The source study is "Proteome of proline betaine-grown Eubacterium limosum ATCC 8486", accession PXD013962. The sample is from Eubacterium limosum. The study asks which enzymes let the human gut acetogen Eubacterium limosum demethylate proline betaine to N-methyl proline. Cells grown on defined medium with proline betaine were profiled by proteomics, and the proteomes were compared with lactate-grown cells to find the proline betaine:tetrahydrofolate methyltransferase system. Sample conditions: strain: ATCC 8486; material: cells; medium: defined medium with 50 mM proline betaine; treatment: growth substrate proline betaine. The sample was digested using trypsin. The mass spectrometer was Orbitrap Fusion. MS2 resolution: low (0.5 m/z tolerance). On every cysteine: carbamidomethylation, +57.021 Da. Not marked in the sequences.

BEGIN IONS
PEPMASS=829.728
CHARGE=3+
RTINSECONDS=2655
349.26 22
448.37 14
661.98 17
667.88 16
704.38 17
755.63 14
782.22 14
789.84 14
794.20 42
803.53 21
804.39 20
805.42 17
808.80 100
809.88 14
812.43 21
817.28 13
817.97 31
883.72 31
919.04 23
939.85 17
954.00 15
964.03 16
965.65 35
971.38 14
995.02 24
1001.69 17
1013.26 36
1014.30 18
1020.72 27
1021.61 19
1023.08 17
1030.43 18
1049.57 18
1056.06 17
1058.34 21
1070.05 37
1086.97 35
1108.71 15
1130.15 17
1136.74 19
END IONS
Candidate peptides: {"DNFMSAEEALEYGLIDQIVSSR": 0.90}
Formula: C107H167N27O39S; Bond coverage: 6 of 21; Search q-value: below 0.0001; Protein: ATP-dependent Clp protease proteolytic subunit (clpP, A0AAC9QTI1); Stretches of unproven order: D1-F3, M4-E8, A9-G13, L14-Q17, S20-R22
Peaks accounted for: b19++ = 1070.05 | b18++ = 1020.72 | y3 or a3 = 349.26 | y9 = 1030.43 | y19++ = 1056.06 | b17++ = 964.03 | y4 = 448.37 | y14++ = 782.22